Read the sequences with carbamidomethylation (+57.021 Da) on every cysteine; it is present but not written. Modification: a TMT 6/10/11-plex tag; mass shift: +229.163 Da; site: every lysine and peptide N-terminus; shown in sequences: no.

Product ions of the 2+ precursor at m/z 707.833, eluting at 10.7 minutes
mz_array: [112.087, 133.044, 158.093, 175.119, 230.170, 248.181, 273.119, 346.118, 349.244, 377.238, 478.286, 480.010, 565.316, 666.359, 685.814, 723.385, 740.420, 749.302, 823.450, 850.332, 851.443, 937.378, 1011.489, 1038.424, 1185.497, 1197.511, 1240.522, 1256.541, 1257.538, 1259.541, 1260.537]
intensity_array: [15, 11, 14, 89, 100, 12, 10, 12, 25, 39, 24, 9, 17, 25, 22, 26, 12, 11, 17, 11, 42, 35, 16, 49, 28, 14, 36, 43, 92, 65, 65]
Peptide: FTSTGQCNDR (very strong, 99%)
Mods: only the fixed ones | Chemical formula: C54[13C]4H92N17[15N]O21S | Explained intensity: 57% | Bond coverage: 7 of 9 | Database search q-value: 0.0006 | Neutral mass: 1413.651 Da | Order not shown by the fragments: C7-D9
Labelled peaks:
| m/z | ion |
|---|---|
| 112.087 | immonium R-NH3 |
| 133.044 | immonium C(cam) |
| 158.093 | y1-NH3 |
| 175.119 | y1 |
| 230.170 | whole tag |
| 273.119 | y2-NH3 |
| 346.118 | int GQC |
| 349.244 | a1 |
| 377.238 | b1 |
| 478.286 | b2 |
| 565.316 | b3 |
| 666.359 | b4 |
| 723.385 | b5 |
| 749.302 | y6 |
| 823.450 | a6 |
| 851.443 | b6 |
| 937.378 | y8 |
| 1038.424 | y9 |

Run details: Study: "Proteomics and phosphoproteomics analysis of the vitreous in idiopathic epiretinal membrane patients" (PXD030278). Species: Homo sapiens. Vitreous lysed with protease and phosphatase inhibitors, acetone-precipitated, trypsin-digested, TMT-labelled, high-pH RP fractionated into 9 fractions, IMAC phosphopeptide enrichment; nanoLC-MS/MS on Orbitrap Exploris 480 with FAIMS, DDA HCD. Conditions of this sample: material: vitreous humor. For digestion, trypsin was used. Fragmentation was carried out by HCD, with Orbitrap Exploris 480 as the instrument.